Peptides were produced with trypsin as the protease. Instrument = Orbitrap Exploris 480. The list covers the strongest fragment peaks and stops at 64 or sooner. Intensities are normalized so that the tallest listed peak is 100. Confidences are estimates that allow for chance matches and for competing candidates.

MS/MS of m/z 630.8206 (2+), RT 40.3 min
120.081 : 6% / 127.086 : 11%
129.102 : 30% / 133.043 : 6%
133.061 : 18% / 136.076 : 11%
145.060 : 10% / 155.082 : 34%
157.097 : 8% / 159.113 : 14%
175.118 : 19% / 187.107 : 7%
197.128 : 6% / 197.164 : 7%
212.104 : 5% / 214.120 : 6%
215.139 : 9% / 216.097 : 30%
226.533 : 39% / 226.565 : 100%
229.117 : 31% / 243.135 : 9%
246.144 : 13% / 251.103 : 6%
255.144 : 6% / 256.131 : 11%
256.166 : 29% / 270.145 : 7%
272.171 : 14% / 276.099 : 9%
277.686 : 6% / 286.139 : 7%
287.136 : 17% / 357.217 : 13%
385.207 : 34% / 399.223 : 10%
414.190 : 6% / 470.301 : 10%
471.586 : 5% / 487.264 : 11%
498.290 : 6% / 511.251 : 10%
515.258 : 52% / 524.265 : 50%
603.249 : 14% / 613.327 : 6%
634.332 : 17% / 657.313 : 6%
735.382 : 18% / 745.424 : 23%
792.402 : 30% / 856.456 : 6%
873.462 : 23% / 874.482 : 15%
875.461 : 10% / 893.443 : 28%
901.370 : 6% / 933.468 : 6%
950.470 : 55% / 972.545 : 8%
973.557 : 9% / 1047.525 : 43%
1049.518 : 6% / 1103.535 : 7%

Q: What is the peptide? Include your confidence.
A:
- GGVPGTGTFTNPR | 99%

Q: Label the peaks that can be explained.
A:
imm F: 120.081
y1: 175.118
b3: 214.120
int(GTG): 216.097
y2-17: 255.144
int(PGT): 256.131
y2: 272.171
y4: 487.264
y10-18^2: 515.258
y10^2: 524.265
y5: 634.332
y6: 735.382
y7: 792.402
y8: 893.443
y9: 950.470
y10: 1047.525